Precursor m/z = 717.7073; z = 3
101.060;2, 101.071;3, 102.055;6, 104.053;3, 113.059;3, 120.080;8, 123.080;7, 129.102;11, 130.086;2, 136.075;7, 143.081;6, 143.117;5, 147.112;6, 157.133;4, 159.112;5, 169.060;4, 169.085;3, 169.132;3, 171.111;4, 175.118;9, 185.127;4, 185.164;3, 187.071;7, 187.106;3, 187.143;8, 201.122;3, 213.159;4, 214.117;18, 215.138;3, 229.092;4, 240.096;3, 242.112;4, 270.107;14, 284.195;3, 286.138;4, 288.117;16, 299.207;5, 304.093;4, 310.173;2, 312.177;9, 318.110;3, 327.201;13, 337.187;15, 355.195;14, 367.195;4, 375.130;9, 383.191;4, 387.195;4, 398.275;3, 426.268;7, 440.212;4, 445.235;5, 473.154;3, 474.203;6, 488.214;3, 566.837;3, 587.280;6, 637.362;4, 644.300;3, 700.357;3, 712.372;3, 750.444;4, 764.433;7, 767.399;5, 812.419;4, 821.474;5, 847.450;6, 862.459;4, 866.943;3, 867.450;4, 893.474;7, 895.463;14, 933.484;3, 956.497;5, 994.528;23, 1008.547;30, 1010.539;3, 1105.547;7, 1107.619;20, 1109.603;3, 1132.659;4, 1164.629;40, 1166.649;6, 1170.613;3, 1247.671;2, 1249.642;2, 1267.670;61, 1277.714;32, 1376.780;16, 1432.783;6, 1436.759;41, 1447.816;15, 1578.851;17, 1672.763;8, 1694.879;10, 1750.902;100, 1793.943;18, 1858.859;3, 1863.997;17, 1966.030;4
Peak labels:
175.118: y1 +R
764.433: y6
893.474: y7 +E
994.528: y8 +T
1107.619: y9 +I
1164.629: y10 +G
1277.714: y11 +L
1376.780: y12 +V
1447.816: y13 +A
1578.851: y14 +M
847.450: y15++ +D
1750.902: y16 +G
1863.997: y17 +I
187.071: b2 +EG
288.117: b3 +T
866.943: y16-H2O++
867.450: y16-NH3++
169.060: b2-H2O
270.107: b3-H2O
383.191: b4-H2O
440.212: b5-H2O
102.055: a1
143.117: internal IG-CO
171.111: internal IG
185.164: internal VL-CO
187.143: internal TI-CO
213.159: internal VL
215.138: internal TI
284.195: internal AVL
286.138: internal IGD
304.093: internal GDM
318.110: internal DMA
375.130: internal GDMA
101.071: immonium Q
104.053: immonium M
120.080: immonium F
Ranking:
#1 EGTIGDMAVLGITESFQVKR 99%
Modifications: none; Molecular formula: C93H155N25O31S; Intensity explained: 48%; Bonds covered: 14 of 19; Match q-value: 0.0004; Source protein: T-complex protein 1 subunit beta (Cct2, P80314); Precursor neutral mass: 2150.100 Da; Order taken from the database: E1-G2, S15-K19

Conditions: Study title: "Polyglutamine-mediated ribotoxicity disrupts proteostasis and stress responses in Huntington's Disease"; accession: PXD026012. Organisms in this study: Homo sapiens and Mus musculus. Sample details: method: HCD, Orbitrap MS/MS peak list (MaxQuant). Proteins were proteolysed with trypsin. Note that fragments of known charge are reported as if singly charged.